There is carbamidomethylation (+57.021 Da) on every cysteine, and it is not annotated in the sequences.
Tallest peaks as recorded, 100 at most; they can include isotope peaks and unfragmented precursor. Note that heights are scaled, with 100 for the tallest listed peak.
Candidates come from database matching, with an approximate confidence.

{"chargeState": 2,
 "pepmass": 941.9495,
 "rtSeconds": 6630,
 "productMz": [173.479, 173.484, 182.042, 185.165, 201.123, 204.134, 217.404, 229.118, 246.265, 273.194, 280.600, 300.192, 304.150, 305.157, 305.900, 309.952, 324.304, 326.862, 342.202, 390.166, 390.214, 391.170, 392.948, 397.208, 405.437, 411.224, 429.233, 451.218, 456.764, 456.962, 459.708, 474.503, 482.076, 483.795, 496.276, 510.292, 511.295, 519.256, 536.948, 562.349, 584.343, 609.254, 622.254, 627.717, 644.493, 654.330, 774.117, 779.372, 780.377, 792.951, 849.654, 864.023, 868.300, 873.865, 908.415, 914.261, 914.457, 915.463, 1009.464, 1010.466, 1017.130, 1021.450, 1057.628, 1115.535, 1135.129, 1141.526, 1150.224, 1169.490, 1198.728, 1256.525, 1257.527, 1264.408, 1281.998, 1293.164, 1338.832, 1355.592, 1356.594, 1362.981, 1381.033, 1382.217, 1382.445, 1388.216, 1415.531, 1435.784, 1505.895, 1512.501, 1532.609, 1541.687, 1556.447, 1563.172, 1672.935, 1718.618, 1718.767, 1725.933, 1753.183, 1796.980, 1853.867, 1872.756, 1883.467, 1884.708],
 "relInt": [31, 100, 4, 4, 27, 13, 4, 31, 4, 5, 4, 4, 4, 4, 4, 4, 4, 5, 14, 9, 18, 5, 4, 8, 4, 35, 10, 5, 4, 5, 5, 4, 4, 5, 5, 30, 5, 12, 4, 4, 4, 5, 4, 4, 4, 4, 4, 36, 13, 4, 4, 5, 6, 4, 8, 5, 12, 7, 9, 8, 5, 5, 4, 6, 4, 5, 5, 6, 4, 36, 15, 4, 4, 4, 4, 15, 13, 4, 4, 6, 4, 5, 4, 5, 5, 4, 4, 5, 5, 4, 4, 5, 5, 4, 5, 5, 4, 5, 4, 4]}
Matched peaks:
* 204.134 = y2 +GK
* 390.214 = y3 +W
* 519.256 = y4 +E
* 779.372 = y6 +PY
* 908.415 = y7 +E
* 1009.464 = y8 +T
* 1169.490 = y9 +C
* 1256.525 = y10 +S
* 1355.592 = y11 +V
* 1541.687 = y13 +SV
* 229.118 = b2 +DL
* 342.202 = b3 +L
* 429.233 = b4 +S
* 411.224 = b4-18
* 510.292 = b5-18
* 1718.767 = b15-18
* 201.123 = a2
* 300.192 = internal-LSV
* 390.166 = internal-EPY
* 391.170 = internal-EPY 13C
* 511.295 = b5-18 13C
* 780.377 = y6 13C
* 1010.466 = y8 13C
* 1257.527 = y10 13C
* 1356.594 = y11 13C
Best hit: DLLSVVSCTEPYEWGK (99%)
Precursor error: +1.4 ppm | Intensity explained: 45% | Source protein: Carbamoyl phosphate synthase arginine-specific small chain (CHLRE_06g308500v5, A8IMN5) | Residues: 234-249 | Protein's organism: Chlamydomonas reinhardtii | Order not shown by the fragments: D1-L2, P11-Y12, G15-K16

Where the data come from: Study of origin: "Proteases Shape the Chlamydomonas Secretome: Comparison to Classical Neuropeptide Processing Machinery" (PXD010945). Taxon: Chlamydomonas reinhardtii. Soluble secretome of mating Chlamydomonas reinhardtii gametes (plus and minus mixed) was analysed to find proteases and cleaved extracellular matrix proteins such as pherophorins. Proteins were fractionated by SDS-PAGE gel slices and identified by LC-MS/MS. Runs are replicate secretome preparations without a comparison between conditions. Sample conditions: material: soluble secretome of mating gametes; extract: SDS-PAGE gel slice, tryptic digest. Peptides were generated by digestion with trypsin. Acquisition: HCD on Orbitrap Fusion.